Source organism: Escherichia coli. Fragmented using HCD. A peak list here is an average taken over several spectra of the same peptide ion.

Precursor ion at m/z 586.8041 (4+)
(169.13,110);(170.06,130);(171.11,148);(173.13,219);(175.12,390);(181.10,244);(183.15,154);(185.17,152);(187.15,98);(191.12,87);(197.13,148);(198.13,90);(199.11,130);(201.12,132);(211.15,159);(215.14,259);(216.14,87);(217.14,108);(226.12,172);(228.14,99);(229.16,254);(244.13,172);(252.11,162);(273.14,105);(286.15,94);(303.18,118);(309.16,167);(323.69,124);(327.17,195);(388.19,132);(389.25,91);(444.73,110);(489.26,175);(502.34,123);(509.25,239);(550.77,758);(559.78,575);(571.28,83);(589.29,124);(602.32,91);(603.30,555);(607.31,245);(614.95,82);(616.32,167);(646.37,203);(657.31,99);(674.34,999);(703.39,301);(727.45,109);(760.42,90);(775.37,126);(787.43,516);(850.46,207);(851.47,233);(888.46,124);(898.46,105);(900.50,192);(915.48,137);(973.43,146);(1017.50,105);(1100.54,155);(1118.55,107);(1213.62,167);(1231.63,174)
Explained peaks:
* 175.12 = y1+
* 303.18 = y2+
* 489.26 = y3+
* 603.30 = y4+
* 674.34 = y5+
* 787.43 = y6+
* 915.48 = y7+
* 252.11 = b2+
* 589.29 = b5+
* 775.37 = b6+
* 388.19 = b6++
* 888.46 = b7+
* 444.73 = b7++
* 1017.50 = b8+
* 509.25 = b8++
* 1118.55 = b9+
* 559.78 = b9++
* 1231.63 = b10+
* 616.32 = b10++
* 286.15 = y2-NH3+
* 657.31 = y5-NH3+
* 898.46 = y7-NH3+
* 571.28 = b5-H2O+
* 1100.54 = b9-H2O+
* 550.77 = b9-H2O++
* 1213.62 = b10-H2O+
* 607.31 = b10-H2O++
* 171.11 = internal PT-CO
* 173.13 = internal LS-CO
* 181.10 = internal PT-H2O
* 183.15 = internal LP-CO
* 187.15 = internal TL-CO
* 197.13 = internal TL-H2O
* 199.11 = internal PT
* 201.12 = internal LS
* 211.15 = internal LP
* 215.14 = internal TL
* 309.16 = internal PTQ-H2O
* 327.17 = internal PTQ
Candidate peptides:
  NHLSHWLETLPTQIANWQR (near certain)
Mods: none; Elemental formula: C106H158N32O29; Calculated mass: 2343.1872 Da; Share of listed intensity explained: 71%; Order not shown by the fragments: N1-H2, L3-H5, P11-T12